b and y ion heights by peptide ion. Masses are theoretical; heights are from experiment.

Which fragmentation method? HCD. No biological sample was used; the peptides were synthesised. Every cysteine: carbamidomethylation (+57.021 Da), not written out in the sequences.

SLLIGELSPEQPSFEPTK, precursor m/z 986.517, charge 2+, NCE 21
147.11 3 y1
201.12 11 b2
248.16 1 y2
314.21 54 b3
345.21 35 y3
427.29 22 b4
474.26 12 y4
484.31 7 b5
580.29 1 y10^2+
613.36 37 b6
621.32 2 y5
623.80 1 y11^2+
726.44 36 b7
773.38 5 y14^2+
805.41 39 y7
813.47 44 b8
829.92 16 y15^2+
886.46 12 y16^2+
933.47 5 y8
1039.57 2 b10
1062.51 3 y9
1159.56 100 y10
1167.63 15 b11
1246.59 67 y11
1359.68 20 y12
1488.72 6 y13
1498.78 3 b14
1545.74 27 y14
1627.82 6 b15
1658.83 4 y15

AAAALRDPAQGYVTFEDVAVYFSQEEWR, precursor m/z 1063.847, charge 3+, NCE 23
143.08 1 b2
175.12 14 y1
214.12 3 b3
285.16 3 b4
361.20 22 y2
398.24 2 b5
483.26 3 b10^2+
490.24 13 y3
511.77 11 b11^2+
554.34 10 b6
572.76 3 y8^2+
593.30 15 b12^2+
619.28 18 y4
642.84 13 b13^2+
657.81 1 y10^2+
669.37 11 b7
693.36 16 b14^2+
707.34 1 y11^2+
747.34 19 y5
766.42 1 b8
766.90 4 b15^2+
831.42 9 b16^2+
834.37 53 y6
837.46 10 b9
888.93 38 b17^2+
938.47 27 b18^2+
965.52 20 b10
973.98 38 b19^2+
981.44 61 y7
1022.54 9 b11
1023.52 15 b20^2+
1105.05 5 b21^2+
1144.51 100 y8
1178.58 1 b22^2+
1185.60 18 b12
1243.57 46 y9
1284.67 32 b13
1314.61 45 y10
1350.65 1 b25^2+
1385.72 9 b14
1396.65 2 y23^2+
1413.68 6 y11
1453.19 1 y24^2+
1528.71 9 y12
1532.79 5 b15
1657.75 6 y13
1661.83 2 b16
1776.86 2 b17
1804.82 3 y14
1875.92 3 b18
1905.87 3 y15
1946.96 2 b19

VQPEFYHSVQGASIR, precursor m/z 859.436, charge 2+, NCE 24
175.12 3 y1
228.13 13 b2
454.23 1 b4
503.29 3 y5
601.30 2 b5
631.35 2 y6
632.83 3 y11^2+
715.84 1 b13^2+
745.87 100 y13^2+
764.36 2 b6
809.90 3 y14^2+
817.45 5 y8
901.42 2 b7
954.51 7 y9
1117.57 7 y10
1215.58 1 b10
1264.64 2 y11
1343.64 2 b12
1490.74 17 y13

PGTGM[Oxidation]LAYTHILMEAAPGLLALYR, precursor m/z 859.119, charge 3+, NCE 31
155.08 8 b2
175.12 6 y1
256.13 3 b3
451.78 18 y8^2+
460.19 3 b5
522.30 7 y4
523.24 61 b10^2+
573.27 3 b6
579.78 44 b11^2+
635.39 5 y5
636.33 44 b12^2+
644.31 4 b7
701.85 12 b13^2+
766.37 49 b14^2+
801.89 31 b15^2+
805.49 9 y7
834.47 4 y15^2+
837.40 15 b16^2+
902.55 100 y8
908.42 7 b9
973.58 25 y9
1044.62 24 y10
1119.59 4 b22^2+
1158.56 4 b11
1173.66 20 y11
1271.65 4 b12
1304.70 23 y12
1417.79 15 y13

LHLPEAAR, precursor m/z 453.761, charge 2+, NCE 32
175.12 7 y1
246.16 1 y2
251.15 92 b2
272.15 1 y5^2+
317.19 9 y3
328.69 1 y6^2+
364.23 30 b3
397.22 10 y7^2+
446.24 2 y4
543.29 100 y5
656.37 54 y6
661.37 1 b6
793.43 2 y7

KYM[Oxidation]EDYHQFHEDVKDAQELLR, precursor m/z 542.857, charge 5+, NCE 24
175.12 25 y1
288.20 40 y2
292.17 4 b2
329.70 7 y5^2+
365.22 6 y6^2+
401.29 49 y3
439.23 4 y11^3+
465.86 21 b10^3+
484.92 6 y12^3+
486.78 9 y8^2+
492.20 10 b7^2+
508.88 19 b11^3+
530.33 52 y4
533.94 9 y13^3+
547.22 17 b12^3+
556.23 15 b8^2+
576.63 21 y14^3+
593.82 30 y10^2+
622.31 41 y15^3+
658.35 41 y11^2+
661.28 8 b15^3+
683.27 100 b5
684.96 7 b16^3+
698.29 33 b10^2+
715.01 7 y17^3+
729.43 21 y6
758.03 8 y18^3+
844.45 8 y7

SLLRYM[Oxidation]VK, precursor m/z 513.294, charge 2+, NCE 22
147.11 100 y1
201.12 21 b2
246.18 25 y2
390.71 17 b6^2+
413.24 14 y6^2+
440.24 5 b7^2+
780.41 27 b6
825.47 19 y6
879.48 57 b7

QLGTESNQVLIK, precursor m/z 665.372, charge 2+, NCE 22
147.11 65 y1
242.15 53 b2
260.20 38 y2
299.17 10 b3
373.28 38 y3
400.22 8 b4
465.77 4 y8^2+
472.35 14 y4
529.26 6 b5
544.80 12 y10^2+
600.41 12 y5
601.34 5 y11^2+
714.45 24 y6
801.48 85 y7
930.53 47 y8
1070.55 8 b10
1088.59 100 y10
1183.63 11 b11

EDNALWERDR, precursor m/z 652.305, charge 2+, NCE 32
175.12 66 y1
245.08 4 b2
359.12 5 b3
430.16 13 b4
437.73 6 y6^2+
446.25 5 y3
473.25 5 y7^2+
530.27 100 y8^2+
587.78 13 y9^2+
761.37 6 y5
1129.49 20 b9

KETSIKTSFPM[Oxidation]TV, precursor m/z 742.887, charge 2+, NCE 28
118.09 3 y1
219.13 21 y2
258.14 10 b2
359.19 7 b3
366.17 7 y3
446.22 7 b4
463.22 100 y4
511.78 1 b9^2+
559.31 25 b5
560.31 12 b10^2+
610.29 10 y5
633.82 37 b11^2+
684.35 30 b12^2+
687.40 16 b6
697.32 2 y6
788.45 7 b7
798.37 6 y7
875.48 8 b8
926.47 15 y8
1022.55 59 b9
1039.55 3 y9
1119.60 3 b10
1126.58 5 y10
1227.63 13 y11
1266.64 5 b11
1356.67 5 y12

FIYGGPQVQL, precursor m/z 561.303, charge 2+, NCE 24
132.10 100 y1
260.16 22 y2
261.16 26 b2
359.23 7 y3
763.38 37 b7
861.45 26 y8
862.45 34 b8
990.50 75 b9

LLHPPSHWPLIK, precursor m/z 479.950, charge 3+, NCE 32
147.11 44 y1
227.18 6 b2
235.67 2 y4^2+
260.20 27 y2
364.23 54 b3
373.28 6 y3
391.72 7 b7^2+
440.76 3 y7^2+
470.33 60 y4
484.76 8 b8^2+
489.28 31 y8^2+
533.29 12 b9^2+
537.81 100 y9^2+
589.83 3 b10^2+
606.34 7 y10^2+
645.37 8 b6
656.41 23 y5
782.43 24 b7
793.47 5 y6
880.50 6 y7
968.51 3 b8
977.56 17 y8
1074.61 13 y9

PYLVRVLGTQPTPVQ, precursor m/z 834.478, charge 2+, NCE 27
147.08 25 y1
246.14 4 y2
261.12 6 b2
343.20 100 y3
374.21 5 b3
444.25 3 y4
473.28 2 b4
541.30 43 y5
564.33 8 b10^2+
612.86 3 b11^2+
629.38 5 b5
663.38 11 b12^2+
669.36 7 y6
711.91 5 b13^2+
728.45 6 b6
761.44 10 b14^2+
770.40 2 y7
827.43 8 y8
841.53 31 b7
898.55 8 b8
940.51 2 y9
999.60 13 b9
1039.58 1 y10
1127.66 61 b10
1195.68 4 y11
1224.71 1 b11
1294.75 3 y12
1325.76 72 b12
1407.83 4 y13
1521.88 6 b14
1570.90 1 y14

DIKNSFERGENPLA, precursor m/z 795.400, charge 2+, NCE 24
203.14 2 y2
229.12 4 b2
300.19 48 y3
357.21 3 b3
414.23 9 y4
471.26 9 b4
558.29 5 b5
588.79 3 b10^2+
600.30 2 y6
645.81 24 b11^2+
681.34 51 y12^2+
694.33 30 b12^2+
705.36 1 b6
737.89 47 y13^2+
750.88 100 b13^2+
756.40 7 y7
834.40 3 b7
885.44 6 y8
990.50 5 b8
1032.51 6 y9
1047.52 1 b9
1119.54 14 y10
1176.56 10 b10
1233.59 24 y11
1290.61 25 b11
1361.68 2 y12